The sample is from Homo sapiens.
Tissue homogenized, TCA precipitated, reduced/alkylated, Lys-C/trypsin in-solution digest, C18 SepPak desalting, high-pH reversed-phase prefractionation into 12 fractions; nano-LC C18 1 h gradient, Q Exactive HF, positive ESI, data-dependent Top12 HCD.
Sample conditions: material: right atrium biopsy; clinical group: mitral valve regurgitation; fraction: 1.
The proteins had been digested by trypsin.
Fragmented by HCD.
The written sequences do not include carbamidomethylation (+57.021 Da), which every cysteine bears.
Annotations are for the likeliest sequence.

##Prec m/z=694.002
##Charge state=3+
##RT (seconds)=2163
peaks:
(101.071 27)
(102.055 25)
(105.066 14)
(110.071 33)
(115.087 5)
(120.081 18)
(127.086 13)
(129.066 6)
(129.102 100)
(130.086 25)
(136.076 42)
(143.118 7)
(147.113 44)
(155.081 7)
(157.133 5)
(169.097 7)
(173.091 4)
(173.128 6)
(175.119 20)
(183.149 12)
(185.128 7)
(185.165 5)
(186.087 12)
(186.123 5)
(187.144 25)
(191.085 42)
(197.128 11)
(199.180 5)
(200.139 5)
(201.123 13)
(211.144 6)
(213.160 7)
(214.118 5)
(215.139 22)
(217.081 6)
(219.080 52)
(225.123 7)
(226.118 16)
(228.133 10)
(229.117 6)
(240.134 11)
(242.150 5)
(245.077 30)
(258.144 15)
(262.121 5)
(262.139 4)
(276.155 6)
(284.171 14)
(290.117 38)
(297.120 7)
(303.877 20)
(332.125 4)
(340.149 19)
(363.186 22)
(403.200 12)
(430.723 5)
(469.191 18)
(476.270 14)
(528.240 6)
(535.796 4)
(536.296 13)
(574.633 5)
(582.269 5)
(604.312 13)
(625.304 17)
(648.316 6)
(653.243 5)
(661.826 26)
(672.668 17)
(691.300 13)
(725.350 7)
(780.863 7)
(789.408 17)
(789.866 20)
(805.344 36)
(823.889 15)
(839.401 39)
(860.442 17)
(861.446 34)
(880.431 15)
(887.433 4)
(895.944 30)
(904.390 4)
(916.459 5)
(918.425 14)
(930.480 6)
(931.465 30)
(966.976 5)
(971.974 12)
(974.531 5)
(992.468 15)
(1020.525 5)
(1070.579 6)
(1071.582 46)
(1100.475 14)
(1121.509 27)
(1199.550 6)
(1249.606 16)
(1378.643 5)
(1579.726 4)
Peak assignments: y1 (147.113), y2 (276.155), y3 (363.186), y4 (476.270), y8 (992.468), y9 (1121.509), y10 (1249.606), y10(2+) (625.304), y11 (1378.643), y12(2+) (725.350), y13(2+) (789.866), y14(2+) (839.401), y15(2+) (895.944), y16(2+) (931.465), y17(2+) (966.976), b2 (219.080), b3 (290.117), b4 (403.200), y1-H2O (129.102), y1-NH3 (130.086), y2-H2O (258.144), y3-H2O(2+) (173.091), y13-H2O(2+) (780.863), y15-NH3(2+) (887.433), b2-CH4SO (155.081), b3-CH4SO (226.118), a2 (191.085), a3 (262.121), precursor-CH4SO(3+) (672.668), imm. E (102.055)
Peptide call: M(+15.99)AALVEAEKECNLELSEK 99%
Mods: oxidation on M1; Matched intensity: 43%; From protein: Myomegalin (PDE4DIP, Q5VU43); Location: 126-143; Taxon: Homo sapiens; Order not shown by the fragments: C11-E14